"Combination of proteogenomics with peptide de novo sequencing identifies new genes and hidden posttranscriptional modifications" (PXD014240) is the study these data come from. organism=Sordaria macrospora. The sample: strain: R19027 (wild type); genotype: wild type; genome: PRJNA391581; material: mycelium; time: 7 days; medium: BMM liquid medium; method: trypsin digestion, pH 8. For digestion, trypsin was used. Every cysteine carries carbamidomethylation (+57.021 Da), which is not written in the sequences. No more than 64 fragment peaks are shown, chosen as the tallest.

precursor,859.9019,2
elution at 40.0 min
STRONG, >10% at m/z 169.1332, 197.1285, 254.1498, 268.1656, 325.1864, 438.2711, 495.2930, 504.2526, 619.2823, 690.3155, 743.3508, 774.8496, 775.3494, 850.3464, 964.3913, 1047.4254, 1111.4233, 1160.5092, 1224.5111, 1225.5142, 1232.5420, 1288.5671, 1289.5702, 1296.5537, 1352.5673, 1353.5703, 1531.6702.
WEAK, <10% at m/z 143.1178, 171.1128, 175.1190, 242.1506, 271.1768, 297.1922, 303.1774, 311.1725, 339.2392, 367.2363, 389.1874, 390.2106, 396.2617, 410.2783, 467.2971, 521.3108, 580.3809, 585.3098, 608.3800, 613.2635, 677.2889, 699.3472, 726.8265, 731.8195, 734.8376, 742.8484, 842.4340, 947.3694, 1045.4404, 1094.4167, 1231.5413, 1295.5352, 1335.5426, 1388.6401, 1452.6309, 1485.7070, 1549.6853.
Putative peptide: GLPVGAIM[+15.9949]NCADNSGAR - 0.99
Formula: C68H115N23O25S2 | Calculated mass: 1717.7876 Da | Precursor mass error: +1.0 ppm | Share of listed intensity explained: 66% | Source protein: 60S ribosomal protein L23 (SMACR_00562, A0A8S8ZX71) | Position in protein: 18-34 | Organism: Sordaria macrospora | Peptide ends: one end was not made by the enzyme
Fragment annotation:
  143.1178 a2+
  171.1128 b2+
  175.1190 y1+
  242.1506 int. GAI
  254.1498 int. PVG
  268.1656 b3+
  303.1774 y3+
  325.1864 int. PVGA
  339.2392 a4+
  367.2363 b4+
  389.1874 int. GAIM[+15.9949]
  390.2106 y4+
  438.2711 int. PVGAI
  467.2971 a6+
  495.2930 b6+
  504.2526 y5+
  580.3809 a7+
  585.3098 int. PVGAIM[+15.9949]
  608.3800 b7+
  619.2823 y6+
  690.3155 y7+
  742.8484 y15-CH4SO++
  774.8496 y15++
  850.3464 y8+
  947.3694 y9-NH3+
  964.3913 y9+
  1047.4254 y10-CH4SO+
  1111.4233 y10+
  1160.5092 y11-CH4SO+
  1224.5111 y11+
  1225.5142 y11+ isotope
  1231.5413 y12-CH4SO+
  1288.5671 y13-CH4SO+
  1289.5702 y13-CH4SO+ isotope
  1295.5352 y12+
  1335.5426 y13-NH3+
  1352.5673 y13+
  1353.5703 y13+ isotope
  1531.6702 y15-NH3+